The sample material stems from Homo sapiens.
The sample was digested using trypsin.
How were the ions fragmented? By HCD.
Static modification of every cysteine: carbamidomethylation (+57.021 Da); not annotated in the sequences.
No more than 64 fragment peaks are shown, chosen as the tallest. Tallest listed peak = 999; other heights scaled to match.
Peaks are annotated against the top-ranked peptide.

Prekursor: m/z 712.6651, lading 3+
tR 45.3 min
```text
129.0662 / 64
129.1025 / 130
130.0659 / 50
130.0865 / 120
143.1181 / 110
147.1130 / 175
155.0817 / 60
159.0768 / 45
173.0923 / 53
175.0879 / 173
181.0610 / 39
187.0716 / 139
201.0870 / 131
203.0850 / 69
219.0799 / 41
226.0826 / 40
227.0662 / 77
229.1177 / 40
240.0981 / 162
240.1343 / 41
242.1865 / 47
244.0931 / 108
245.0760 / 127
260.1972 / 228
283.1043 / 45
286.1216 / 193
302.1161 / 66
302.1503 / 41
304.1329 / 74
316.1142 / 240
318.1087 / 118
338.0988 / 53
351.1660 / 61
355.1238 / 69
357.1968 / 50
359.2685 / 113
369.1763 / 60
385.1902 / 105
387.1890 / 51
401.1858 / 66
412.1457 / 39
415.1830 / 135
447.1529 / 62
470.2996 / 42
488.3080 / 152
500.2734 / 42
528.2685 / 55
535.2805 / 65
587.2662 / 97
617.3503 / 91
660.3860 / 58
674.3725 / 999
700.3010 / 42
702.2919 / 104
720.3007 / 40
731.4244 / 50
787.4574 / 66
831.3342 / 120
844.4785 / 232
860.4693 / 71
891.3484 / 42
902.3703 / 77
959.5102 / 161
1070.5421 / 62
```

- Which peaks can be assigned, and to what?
  y1 +K (147.1130), y2 +L (260.1972), y3 +V (359.2685), y4 +E (488.3080), y5 +E (617.3503), y6 +G (674.3725), y7 +I (787.4574), y8 +G (844.4785), y9 +D (959.5102), b2 +M(+15.99)A (219.0799), b6 (720.3007), y1-H2O (129.1025), y1-NH3 (130.0865), y2-H2O (242.1865), y4-H2O (470.2996), y10-NH3 (1070.5421), y10-H2O++ (535.2805), b2-CH4SO (155.0817), b3-H2O (302.1161), b4-H2O (401.1858), b5-H2O (587.2662), b6-H2O (702.2919), b7-H2O (831.3342), b8-H2O (902.3703), internal-GE-CO (159.0768), internal-AT (173.0923), internal-GE (187.0716), internal-EA (201.0870), internal-DE-H2O (227.0662), internal-EV (229.1177), internal-QD (244.0931), internal-DE (245.0760), internal-DEA (316.1142), internal-GEEV (415.1830)

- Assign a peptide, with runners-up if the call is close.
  {"M(+15.99)ATVWDEAEQDGIGEEVLK": "firm"}